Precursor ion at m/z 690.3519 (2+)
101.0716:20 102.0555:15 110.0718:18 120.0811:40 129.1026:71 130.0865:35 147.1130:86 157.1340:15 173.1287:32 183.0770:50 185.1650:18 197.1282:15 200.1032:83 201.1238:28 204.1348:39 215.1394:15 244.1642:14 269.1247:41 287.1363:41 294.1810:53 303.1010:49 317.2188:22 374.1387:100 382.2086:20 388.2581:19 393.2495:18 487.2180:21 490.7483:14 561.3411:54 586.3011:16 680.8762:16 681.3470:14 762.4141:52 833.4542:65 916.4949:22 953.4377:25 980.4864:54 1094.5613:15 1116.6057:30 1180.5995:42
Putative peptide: AQSLM[Oxidation]ASNPAVFK
Estimated confidence: 99%
Other contenders: none close
PTMs: oxidation on M5
Calculated monoisotopic mass: 1378.6915 Da
Precursor error: -1.6 ppm
Matched intensity: 69%
Organism: Homo sapiens
Measured neutral mass: 1378.689 Da
Annotation: 101.0716: imm. Q; 120.0811: imm. F; 129.1026: y1-H2O; 130.0865: y1-NH3; 147.1130: y1; 173.1287: internal-SL-CO; 183.0770: b2-NH3; 200.1032: b2; 201.1238: internal-SL; 269.1247: b3-H2O; 287.1363: b3; 294.1810: y2; 382.2086: b4-H2O; 393.2495: y3; 490.7483: y9 2+; 561.3411: y5; 681.3470: parent-H2O 2+; 762.4141: y7; 833.4542: y8; 916.4949: y9-CH4SO; 980.4864: y9; 1116.6057: y11-CH4SO; 1180.5995: y11

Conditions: The sample was prepared from Homo sapiens. How were the ions fragmented? By HCD.